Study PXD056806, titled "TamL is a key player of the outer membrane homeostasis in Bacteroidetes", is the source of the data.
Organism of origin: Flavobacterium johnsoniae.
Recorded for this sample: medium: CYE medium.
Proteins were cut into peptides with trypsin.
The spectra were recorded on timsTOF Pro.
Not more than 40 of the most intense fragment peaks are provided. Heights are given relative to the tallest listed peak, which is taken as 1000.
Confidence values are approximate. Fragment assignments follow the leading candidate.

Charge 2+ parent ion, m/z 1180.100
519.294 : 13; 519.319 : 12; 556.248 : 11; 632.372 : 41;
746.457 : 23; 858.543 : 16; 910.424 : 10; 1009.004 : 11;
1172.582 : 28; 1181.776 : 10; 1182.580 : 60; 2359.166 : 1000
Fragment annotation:
519.294 y5
632.372 y6 +L
858.543 y8 +IL
1009.004 y21++
2359.166 prec
Plausible peptides: {"GGGGNSGSNGGGPSLMDVILLSSLGR": "uncertain"}